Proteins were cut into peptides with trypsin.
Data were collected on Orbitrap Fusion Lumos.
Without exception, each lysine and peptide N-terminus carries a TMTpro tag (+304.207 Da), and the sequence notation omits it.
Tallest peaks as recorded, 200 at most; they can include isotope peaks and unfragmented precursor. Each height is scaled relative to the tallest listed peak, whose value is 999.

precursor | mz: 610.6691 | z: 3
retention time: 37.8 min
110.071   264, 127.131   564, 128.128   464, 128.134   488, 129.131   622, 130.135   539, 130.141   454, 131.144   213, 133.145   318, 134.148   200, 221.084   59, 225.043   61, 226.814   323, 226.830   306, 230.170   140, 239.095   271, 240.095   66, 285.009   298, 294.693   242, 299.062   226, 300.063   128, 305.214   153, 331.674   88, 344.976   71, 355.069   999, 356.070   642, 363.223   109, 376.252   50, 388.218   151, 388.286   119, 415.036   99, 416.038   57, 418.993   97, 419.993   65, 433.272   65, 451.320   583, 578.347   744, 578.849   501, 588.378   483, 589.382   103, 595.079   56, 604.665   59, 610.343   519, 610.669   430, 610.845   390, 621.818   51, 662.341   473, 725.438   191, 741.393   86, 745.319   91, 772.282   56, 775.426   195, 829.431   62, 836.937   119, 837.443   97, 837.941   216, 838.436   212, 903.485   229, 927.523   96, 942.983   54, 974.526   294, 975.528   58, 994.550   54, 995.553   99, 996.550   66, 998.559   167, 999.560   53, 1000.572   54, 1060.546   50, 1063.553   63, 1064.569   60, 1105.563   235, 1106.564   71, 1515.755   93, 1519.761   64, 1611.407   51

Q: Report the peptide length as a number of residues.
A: 10 residues.

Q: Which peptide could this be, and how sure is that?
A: QNDLQAMHHK (secure)

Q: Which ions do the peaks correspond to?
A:
- immonium H, 110.071
- tag reporter, 127.131
- tag reporter, 128.128
- tag reporter, 128.134
- tag reporter, 129.131
- tag reporter, 130.135
- tag reporter, 130.141
- tag reporter, 131.144
- tag reporter, 133.145
- tag reporter, 134.148
- y2++, 294.693
- tag ion, 305.214
- y3++, 363.223
- b1+, 433.272
- y1+, 451.320
- y2+, 588.378
- y2+ isotope, 589.382
- p-H2O+++, 604.665
- p+++, 610.669
- b8++, 621.818
- b3+, 662.341
- y3+, 725.438
- b4+, 775.426
- b5+, 903.485
- y5+, 927.523
- b6+, 974.526
- b6+ isotope, 975.528
- b7+, 1105.563
- b7+ isotope, 1106.564

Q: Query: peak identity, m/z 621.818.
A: Identity of m/z 621.818: b8++ - the first 8 residues (QNDLQAMH), charge 2+.